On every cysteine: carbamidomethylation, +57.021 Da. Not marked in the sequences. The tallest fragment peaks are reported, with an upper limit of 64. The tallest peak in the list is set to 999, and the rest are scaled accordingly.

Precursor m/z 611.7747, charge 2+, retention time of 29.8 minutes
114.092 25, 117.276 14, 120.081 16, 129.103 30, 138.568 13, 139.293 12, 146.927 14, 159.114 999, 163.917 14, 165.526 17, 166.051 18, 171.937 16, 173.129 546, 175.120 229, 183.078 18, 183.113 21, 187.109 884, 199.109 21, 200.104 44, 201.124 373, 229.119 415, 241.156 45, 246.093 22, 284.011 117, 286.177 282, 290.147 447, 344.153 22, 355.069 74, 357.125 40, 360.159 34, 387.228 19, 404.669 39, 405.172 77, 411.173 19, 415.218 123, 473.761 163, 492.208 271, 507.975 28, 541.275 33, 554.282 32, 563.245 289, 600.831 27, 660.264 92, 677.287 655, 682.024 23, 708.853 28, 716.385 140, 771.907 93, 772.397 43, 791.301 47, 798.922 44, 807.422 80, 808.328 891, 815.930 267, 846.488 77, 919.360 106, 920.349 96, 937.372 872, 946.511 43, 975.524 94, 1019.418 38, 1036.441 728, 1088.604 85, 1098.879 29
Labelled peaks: a2 (159.114); y1 (175.120); b2 (187.109); int VE-28 (201.124); int VE (229.119); int MN (246.093); b3 (286.177); y2 (290.147); int VEM (360.159); a4 (387.228); y7(2+) (404.669); y3 (405.172); b4 (415.218); y4 (492.208); y5 (563.245); y6-17 (660.264); y6 (677.287); y7-17 (791.301); y7 (808.328); y8-18 (919.360); y8-17 (920.349); y8 (937.372); y9-17 (1019.418); y9 (1036.441)
Match: SVVEMNASDDR
Confidence: 0.99
Mods: none
Chemical formula: C47H79N15O21S
Mass error: +4.3 ppm
Explained intensity: 76%
Backbone bonds with an ion: 9 of 10
Measured neutral mass: 1221.535 Da
Residues whose order the peaks leave open: S1-V2

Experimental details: Biological source: Homo sapiens. The experiment used HCD for fragmentation.